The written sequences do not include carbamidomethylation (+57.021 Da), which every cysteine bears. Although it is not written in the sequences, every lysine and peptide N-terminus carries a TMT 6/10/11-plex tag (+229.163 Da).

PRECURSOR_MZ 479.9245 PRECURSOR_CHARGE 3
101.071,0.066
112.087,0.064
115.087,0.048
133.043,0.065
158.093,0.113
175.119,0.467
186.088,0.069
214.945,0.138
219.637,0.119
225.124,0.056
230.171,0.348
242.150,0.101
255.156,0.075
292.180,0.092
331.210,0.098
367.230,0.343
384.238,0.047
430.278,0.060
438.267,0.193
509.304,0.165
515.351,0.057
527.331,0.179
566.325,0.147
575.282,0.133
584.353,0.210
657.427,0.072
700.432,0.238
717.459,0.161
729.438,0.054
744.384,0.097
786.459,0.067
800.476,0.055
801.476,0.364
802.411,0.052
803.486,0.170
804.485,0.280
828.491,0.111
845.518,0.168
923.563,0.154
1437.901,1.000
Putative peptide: HAAGQCGPVGVR
Match probability: 99%
Formula: C57[13C]4H101N20[15N]O17S
Bond coverage: 10 of 11
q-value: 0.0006
Protein: Retinoic acid receptor RXR-beta (RXRB, P28702)
Residues: 14-25
Protein's organism: Homo sapiens
Order taken from the database: G10-V11
Peak assignments: 175.119 y1 +R; 331.210 y3 +GV; 430.278 y4 +V; 527.331 y5 +P; 584.353 y6 +G; 744.384 y7 +C; 367.230 b1 +H; 438.267 b2 +A; 219.637 b2^2; 509.304 b3 +A; 255.156 b3^2; 566.325 b4 +G; 158.093 y1-17; 101.071 imm(Q); 112.087 imm(R-17); 133.043 imm(C(cam)); 230.171 tag ion

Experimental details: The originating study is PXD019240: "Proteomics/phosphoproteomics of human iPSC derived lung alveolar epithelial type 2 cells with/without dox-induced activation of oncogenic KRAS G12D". Sample: Homo sapiens. The sample: strain: iPSC line with NKX2-1 GFP and SFTPC tdTomato reporters; material: iPSC-derived alveolar epithelial type 2 cells; genotype: doxycycline-inducible KRAS G12D in AAVS1; extract: whole proteome; tmt mix: doxycycline vs vehicle. The enzyme used for digestion was trypsin. Mass spectrometer: Q Exactive HF-X. Where isotope peaks gave a fragment's charge, it was converted to its singly charged m/z.